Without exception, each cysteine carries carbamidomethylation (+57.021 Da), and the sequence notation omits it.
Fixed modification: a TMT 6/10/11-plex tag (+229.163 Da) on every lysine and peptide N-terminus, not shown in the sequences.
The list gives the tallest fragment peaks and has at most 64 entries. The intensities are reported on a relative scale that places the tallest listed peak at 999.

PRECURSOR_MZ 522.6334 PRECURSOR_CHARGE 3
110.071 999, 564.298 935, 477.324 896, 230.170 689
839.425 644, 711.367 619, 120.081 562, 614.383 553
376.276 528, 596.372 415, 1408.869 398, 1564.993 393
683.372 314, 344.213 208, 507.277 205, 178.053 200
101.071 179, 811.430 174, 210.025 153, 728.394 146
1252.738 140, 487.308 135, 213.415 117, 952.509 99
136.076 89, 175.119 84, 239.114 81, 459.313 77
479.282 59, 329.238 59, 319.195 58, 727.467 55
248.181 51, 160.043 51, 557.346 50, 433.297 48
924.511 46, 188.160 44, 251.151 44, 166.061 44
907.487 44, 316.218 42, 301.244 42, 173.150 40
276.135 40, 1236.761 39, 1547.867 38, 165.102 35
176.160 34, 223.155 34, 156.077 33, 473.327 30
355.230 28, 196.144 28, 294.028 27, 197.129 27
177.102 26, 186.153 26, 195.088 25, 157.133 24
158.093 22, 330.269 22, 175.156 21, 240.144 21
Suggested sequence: NYGFQIHTK, 0.99
Molecular formula: C67[13C]8H114N16[15N]2O18 | Precursor error: +1.0 ppm | Share of listed intensity explained: 76% | Observed mass: 1564.878 Da
Peak identities:
ion	m/z
Imm-H	110.07
b_3	564.30
y_2	477.32
tag ion	230.17
b_5	839.43
b_4	711.37
Imm-F	120.08
y_3	614.38
y_1	376.28
y_3-H2O	596.37
a_4	683.37
b_1	344.21
b_2	507.28
Imm-Q	101.07
a_5	811.43
b_6	952.51
Imm-Y	136.08
internal HT	239.11
y_2-H2O	459.31
a_2	479.28
y_4	727.47
a_6	924.51
internal IH	251.15
a_1	316.22
internal FQ	276.14
internal IH-CO	223.16
y_4-H2O^2	355.23

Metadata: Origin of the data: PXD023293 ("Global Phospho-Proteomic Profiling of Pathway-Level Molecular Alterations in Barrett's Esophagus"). Sample: Homo sapiens. Digestion was done with trypsin. Acquisition was done on Q Exactive HF-X. Note that fragments of known charge are reported as if singly charged.